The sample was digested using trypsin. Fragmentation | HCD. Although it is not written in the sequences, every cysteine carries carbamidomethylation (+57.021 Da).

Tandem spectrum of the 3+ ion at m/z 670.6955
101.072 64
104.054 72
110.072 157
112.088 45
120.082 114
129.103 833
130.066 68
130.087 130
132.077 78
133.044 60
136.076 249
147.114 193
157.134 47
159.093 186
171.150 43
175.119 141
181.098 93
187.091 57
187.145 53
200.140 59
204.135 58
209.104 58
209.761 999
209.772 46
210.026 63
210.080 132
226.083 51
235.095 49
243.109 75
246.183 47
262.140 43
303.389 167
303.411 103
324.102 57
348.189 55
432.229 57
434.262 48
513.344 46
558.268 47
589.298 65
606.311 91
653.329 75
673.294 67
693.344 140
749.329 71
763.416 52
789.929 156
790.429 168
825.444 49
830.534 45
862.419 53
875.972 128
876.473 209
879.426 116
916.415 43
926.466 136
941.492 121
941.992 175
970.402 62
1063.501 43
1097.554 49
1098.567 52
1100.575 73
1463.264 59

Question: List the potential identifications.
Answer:
1. KMTAPGPRPLVLCGPSGSGK: almost certain, 99%

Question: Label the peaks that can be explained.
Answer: 129.103 [y1-H2O], 876.473 [y18²⁺ iso1], 147.114 [y1], 941.992 [y19²⁺ iso1], 790.429 [y16²⁺ iso1], 789.929 [y16²⁺], 130.087 [y1-NH3], 875.972 [y18²⁺], 941.492 [y19²⁺], 181.098 [b3²⁺], 104.054 [imm. M], 749.329 [y8], 589.298 [y7], 133.044 [imm. C(cam)], 204.135 [y2], 432.229 [b4], 348.189 [y4], 862.419 [y9], 825.444 [y17²⁺], 112.088 [imm. R-NH3]